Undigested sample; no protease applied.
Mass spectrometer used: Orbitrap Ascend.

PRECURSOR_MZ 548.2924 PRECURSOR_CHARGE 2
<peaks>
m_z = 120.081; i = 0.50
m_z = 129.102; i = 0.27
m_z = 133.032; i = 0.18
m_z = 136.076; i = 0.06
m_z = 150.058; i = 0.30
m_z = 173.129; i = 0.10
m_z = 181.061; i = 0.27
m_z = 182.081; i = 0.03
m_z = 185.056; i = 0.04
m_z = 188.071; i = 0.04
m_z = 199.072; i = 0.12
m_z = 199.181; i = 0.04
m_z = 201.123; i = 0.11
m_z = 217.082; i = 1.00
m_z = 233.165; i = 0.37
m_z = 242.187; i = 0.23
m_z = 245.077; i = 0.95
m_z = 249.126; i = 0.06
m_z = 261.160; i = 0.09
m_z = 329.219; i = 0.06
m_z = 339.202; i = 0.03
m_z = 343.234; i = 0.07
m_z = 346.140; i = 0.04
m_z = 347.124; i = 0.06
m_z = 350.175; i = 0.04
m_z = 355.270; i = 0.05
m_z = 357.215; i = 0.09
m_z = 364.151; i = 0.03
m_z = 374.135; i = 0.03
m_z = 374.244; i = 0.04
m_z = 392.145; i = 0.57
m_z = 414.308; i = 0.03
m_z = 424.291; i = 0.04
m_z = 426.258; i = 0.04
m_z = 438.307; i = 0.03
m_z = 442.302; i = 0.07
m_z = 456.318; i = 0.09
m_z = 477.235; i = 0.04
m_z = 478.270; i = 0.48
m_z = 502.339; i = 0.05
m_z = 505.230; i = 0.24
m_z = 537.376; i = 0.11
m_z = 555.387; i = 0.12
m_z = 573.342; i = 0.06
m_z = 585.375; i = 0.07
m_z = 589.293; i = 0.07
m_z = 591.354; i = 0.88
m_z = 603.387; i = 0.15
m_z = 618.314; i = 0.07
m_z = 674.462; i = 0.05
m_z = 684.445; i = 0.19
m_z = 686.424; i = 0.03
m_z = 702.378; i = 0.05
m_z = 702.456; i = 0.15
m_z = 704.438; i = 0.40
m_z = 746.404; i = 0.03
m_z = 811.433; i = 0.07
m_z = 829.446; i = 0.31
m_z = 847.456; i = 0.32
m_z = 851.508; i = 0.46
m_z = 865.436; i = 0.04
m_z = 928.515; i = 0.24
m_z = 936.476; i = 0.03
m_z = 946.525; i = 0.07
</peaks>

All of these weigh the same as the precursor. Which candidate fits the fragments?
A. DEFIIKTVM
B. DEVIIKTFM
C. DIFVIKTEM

Best fit: A
Per candidate, the matched b and y ions number 15 for A, 5 for B and 2 for C.

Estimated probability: 0.99
Assigned peaks:
y1: 150.058
y2: 249.126
y3: 350.175
y4: 478.270
y5: 591.354
y6: 704.438
y7: 851.508
y7++: 426.258
b2: 245.077
b3: 392.145
b4: 505.230
b5: 618.314
b6: 746.404
b7: 847.456
b8: 946.525
y5-H2O: 573.342
y6-H2O: 686.424
b3-H2O: 374.135
b7-H2O: 829.446
b8-H2O: 928.515
a2: 217.082
a3: 364.151
a4: 477.235
int. TV-CO: 173.129
int. TV: 201.123
int. FI-CO: 233.165
int. IK: 242.187
int. FI: 261.160
int. KTV: 329.219
int. IKT: 343.234
int. IIK: 355.270
int. FII: 374.244
int. IKTV: 442.302
int. IIKT: 456.318
int. FIIK: 502.339
imm F: 120.081